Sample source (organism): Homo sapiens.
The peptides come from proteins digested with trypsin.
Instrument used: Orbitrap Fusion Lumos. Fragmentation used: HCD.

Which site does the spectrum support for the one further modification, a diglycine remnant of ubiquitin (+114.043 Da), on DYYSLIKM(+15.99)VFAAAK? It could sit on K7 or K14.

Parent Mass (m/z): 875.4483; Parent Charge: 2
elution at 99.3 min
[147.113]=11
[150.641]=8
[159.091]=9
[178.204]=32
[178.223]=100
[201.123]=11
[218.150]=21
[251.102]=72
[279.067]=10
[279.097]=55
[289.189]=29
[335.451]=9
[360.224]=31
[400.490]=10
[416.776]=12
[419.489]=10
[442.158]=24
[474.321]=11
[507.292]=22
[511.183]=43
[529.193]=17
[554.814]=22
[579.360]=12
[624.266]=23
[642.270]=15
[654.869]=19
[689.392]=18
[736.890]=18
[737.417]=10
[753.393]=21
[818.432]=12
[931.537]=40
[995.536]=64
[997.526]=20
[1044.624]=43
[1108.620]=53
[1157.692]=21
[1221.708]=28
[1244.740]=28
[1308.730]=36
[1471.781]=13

The site that agrees with y3 at 289.189, y4 at 360.224 and y5 at 507.292 is K7 and not K14. The modification is on K7: DYYSLIK(+114.04)M(+15.99)VFAAAK.

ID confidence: near certain
Ions assigned: a2 = 251.102, y8 = 995.536, b2 = 279.097, y9 = 1108.620, y9-CH4SO = 1044.624, b4-H2O = 511.183, y8-CH4SO = 931.537, y11 = 1308.730, y4 = 360.224, y3 = 289.189, y11-CH4SO = 1244.740, y10 = 1221.708, b3 = 442.158, b5-H2O = 624.266, y9²⁺ = 554.814, y5 = 507.292, y7 = 753.393, y2 = 218.150, y11²⁺ = 654.869, b4 = 529.193, b5 = 642.270, y12 = 1471.781, y2-NH3 = 201.123, y1 = 147.113